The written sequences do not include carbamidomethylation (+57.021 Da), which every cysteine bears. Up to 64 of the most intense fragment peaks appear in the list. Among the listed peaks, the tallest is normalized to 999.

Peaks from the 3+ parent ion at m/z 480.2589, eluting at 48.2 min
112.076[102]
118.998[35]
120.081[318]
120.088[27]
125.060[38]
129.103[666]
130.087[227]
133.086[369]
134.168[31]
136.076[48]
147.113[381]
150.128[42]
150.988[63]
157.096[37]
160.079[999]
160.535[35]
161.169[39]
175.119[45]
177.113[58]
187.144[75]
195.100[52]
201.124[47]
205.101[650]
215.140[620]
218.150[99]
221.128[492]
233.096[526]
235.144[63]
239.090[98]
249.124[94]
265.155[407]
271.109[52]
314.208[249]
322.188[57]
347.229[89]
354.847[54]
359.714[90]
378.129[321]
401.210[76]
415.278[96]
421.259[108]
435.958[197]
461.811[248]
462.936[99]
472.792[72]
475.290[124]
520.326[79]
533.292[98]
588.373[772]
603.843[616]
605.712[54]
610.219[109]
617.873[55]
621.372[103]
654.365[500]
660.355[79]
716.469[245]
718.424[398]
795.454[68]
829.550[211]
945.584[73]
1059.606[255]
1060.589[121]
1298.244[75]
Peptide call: MTFDDLKIQTVK [0.99]
Chemical formula: C64H107N15O20S; Explained intensity: 54%; Cleavages seen: 10 of 11; From protein: Oxidized low-density lipoprotein receptor 1 (OLR1, P78380); Protein's organism: Homo sapiens; Order not shown by the fragments: T10-V11
Peaks accounted for: y1 +K = 147.113 | y3 +TV = 347.229 | y4 +Q = 475.290 | y5 +I = 588.373 | y6 +K = 716.469 | y7 +L = 829.550 | y7 2+ = 415.278 | y8 2+ +D = 472.792 | y9 +D = 1059.606 | y10 2+ +F = 603.843 | y11 2+ +T = 654.365 | b2 +MT = 233.096 | b5 +FDD = 610.219 | y1-H2O = 129.103 | y1-NH3 = 130.087 | a2 = 205.101 | internal TV = 201.124 | internal TF-CO = 221.128 | internal TF = 249.124 | internal FDD = 378.129 | imm. F = 120.081

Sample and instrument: The biological material was derived from Homo sapiens. Proteins were digested with trypsin. The technique used to fragment the peptides was HCD.